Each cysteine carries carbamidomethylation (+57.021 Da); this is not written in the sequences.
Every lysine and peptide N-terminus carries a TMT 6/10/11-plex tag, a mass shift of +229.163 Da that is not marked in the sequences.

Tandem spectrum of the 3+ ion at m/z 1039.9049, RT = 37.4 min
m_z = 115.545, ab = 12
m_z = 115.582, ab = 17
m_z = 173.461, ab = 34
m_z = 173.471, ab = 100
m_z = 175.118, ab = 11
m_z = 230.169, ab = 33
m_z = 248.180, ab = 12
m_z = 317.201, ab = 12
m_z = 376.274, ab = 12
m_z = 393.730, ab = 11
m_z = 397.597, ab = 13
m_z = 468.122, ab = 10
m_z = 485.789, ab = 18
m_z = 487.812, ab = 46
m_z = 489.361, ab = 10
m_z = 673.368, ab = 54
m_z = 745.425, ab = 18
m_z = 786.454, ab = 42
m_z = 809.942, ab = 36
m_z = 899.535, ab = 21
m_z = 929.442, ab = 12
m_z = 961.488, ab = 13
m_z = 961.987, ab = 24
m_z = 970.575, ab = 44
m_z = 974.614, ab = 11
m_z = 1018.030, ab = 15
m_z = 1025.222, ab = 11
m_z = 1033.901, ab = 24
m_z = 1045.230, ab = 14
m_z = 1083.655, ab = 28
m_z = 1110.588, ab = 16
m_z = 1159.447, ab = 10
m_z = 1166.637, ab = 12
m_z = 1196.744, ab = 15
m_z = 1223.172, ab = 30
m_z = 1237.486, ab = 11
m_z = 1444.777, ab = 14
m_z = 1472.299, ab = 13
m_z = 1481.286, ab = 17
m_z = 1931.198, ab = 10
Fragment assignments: y1 +R at 175.118, y6 at 974.614, y6++ at 487.812, y11++ at 745.425, y12++ +E at 809.942, y15++ +GMD at 961.488, y16++ +L at 1018.030, y19++ +IAI at 1166.637, y20++ +I at 1223.172, b1 +S at 317.201, b4 +LQD at 673.368, b5 +I at 786.454, b6 +I at 899.535, b7 +A at 970.575, b8 +I at 1083.655, b9 +L at 1196.744, b23++ at 1472.299, p-H2O+++ at 1033.901, cleaved tag at 230.169, y15++ isotope at 961.987
ID: SLQDIIAILGMDELSEADKLTVER, probability 0.90
Modified residues: only the fixed ones; Error: -3.7 ppm; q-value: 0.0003; Measured neutral mass: 3116.693 Da; Residues the ladder does not order: L2-D4, G10-D12, L14-D18, K19-E23

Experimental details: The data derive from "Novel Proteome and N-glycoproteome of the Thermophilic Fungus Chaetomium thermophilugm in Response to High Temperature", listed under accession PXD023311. This one is from Thermochaetoides thermophila. The protein sample was treated with trypsin for digestion. Mass spectrometer Q Exactive Plus, fragmentation HCD.